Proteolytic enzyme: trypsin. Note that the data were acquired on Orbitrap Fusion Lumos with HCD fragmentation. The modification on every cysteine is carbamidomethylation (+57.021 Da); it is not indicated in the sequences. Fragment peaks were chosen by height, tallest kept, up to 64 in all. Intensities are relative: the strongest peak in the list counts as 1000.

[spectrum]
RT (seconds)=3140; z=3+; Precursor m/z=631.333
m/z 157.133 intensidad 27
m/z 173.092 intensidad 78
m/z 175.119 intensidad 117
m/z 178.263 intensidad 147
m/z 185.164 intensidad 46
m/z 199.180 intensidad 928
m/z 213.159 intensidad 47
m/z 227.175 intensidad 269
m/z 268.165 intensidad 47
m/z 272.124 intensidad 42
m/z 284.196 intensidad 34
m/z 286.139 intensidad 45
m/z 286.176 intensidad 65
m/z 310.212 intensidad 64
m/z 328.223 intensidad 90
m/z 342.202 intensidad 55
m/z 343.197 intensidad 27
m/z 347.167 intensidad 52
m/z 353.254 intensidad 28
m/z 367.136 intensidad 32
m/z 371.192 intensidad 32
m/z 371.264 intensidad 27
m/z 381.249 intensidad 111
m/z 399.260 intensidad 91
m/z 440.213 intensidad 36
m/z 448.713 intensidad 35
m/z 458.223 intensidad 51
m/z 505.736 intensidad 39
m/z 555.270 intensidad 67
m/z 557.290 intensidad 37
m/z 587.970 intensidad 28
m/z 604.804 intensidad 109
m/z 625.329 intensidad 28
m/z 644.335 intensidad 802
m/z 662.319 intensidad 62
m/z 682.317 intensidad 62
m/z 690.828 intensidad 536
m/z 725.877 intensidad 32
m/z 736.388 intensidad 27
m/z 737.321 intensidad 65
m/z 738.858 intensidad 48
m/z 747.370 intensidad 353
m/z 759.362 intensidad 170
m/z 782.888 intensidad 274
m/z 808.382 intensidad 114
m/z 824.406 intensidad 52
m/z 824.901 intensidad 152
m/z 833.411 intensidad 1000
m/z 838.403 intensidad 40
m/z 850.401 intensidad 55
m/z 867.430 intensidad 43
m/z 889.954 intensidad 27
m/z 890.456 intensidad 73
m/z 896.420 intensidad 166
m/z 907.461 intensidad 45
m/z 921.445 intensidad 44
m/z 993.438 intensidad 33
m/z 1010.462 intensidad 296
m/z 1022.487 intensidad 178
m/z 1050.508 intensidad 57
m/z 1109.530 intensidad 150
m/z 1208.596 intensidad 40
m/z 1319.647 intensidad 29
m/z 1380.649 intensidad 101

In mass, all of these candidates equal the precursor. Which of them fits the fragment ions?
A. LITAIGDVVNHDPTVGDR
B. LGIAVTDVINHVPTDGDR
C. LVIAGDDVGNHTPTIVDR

Candidate A.

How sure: 99%
Ions assigned:
173.092 int. TA
175.119 y1
199.180 a2
227.175 b2
268.165 int. ITA-H2O
272.124 int. GDV
286.139 int. IGD
286.176 int. ITA
310.212 b3-H2O
328.223 b3
343.197 int. TAIG
347.167 y3
367.136 int. NHD
371.192 int. GDVV
371.264 a4
381.249 b4-H2O
399.260 b4
448.713 y8^2
505.736 y9^2
555.270 y10^2
604.804 y11^2
625.329 parent-H2O^3
644.335 y6
662.319 y12^2
682.317 y13-NH3^2
690.828 y13^2
738.858 y14-NH3^2
747.370 y14^2
759.362 y7
782.888 y15^2
824.406 y16-H2O^2
824.901 y16-NH3^2
833.411 y16^2
889.954 y17^2
896.420 y8
993.438 y9-NH3
1010.462 y9
1109.530 y10
1208.596 y11
1380.649 y13